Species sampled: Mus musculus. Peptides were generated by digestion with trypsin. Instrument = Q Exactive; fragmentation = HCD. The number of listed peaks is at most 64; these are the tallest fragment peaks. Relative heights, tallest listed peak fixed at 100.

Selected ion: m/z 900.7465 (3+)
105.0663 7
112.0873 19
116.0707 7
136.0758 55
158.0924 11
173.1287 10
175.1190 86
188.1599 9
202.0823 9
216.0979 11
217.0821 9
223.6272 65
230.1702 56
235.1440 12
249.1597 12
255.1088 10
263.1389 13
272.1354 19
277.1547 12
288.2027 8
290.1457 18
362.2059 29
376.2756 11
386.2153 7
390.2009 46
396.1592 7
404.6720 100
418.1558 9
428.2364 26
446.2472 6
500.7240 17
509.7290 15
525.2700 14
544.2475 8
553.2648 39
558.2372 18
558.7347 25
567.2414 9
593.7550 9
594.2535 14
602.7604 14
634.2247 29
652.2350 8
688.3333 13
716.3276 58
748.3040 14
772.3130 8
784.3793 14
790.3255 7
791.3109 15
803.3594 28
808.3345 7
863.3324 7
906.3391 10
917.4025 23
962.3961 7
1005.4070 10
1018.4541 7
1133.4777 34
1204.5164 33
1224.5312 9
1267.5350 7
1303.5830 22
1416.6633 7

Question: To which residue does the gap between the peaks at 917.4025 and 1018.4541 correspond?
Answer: A gap of 101.0516 fits threonine (T), residue mass 101.0477.

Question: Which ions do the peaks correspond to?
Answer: y1 at 175.1190; y2 at 290.1457; y3 at 446.2472; y3²⁺ at 223.6272; y6 at 808.3345; y6²⁺ at 404.6720; y13²⁺ at 784.3793; b1 at 390.2009; b2 at 553.2648; b3 at 716.3276; b4 at 803.3594; b5 at 917.4025; b6 at 1018.4541; b7 at 1133.4777; b8 at 1204.5164; b9 at 1303.5830; b10 at 1416.6633; y1-NH3 at 158.0924; y2-H2O at 272.1354; y3-H2O at 428.2364; y4-NH3 at 544.2475; y6-H2O at 790.3255; y6-NH3 at 791.3109; y6-NH3²⁺ at 396.1592; y7-NH3 at 906.3391; y8-NH3 at 1005.4070; y10-NH3 at 1267.5350; a1 at 362.2059; a2 at 525.2700; a3 at 688.3333; int(SN) at 202.0823; int(NT) at 216.0979; int(TD) at 217.0821; int(YV-CO) at 235.1440; int(IY-CO) at 249.1597; int(YV) at 263.1389; int(IY) at 277.1547; int(SNTD) at 418.1558; imm. R-NH3 at 112.0873; imm. Y at 136.0758; whole tag at 230.1702

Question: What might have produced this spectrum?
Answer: [TMT6plex]-C[Carbamidomethyl]YYSNTDAVIYVVDSC[Carbamidomethyl]DRDR 99%

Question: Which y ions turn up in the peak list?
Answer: y1, y2, y3, y6 and y13.

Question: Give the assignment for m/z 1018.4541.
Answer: That's b6 at m/z 1018.4541, in other words the first 6 residues (CYYSNT), charge 1+.

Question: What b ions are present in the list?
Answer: b1, b2, b3, b4, b5, b6, b7, b8, b9 and b10.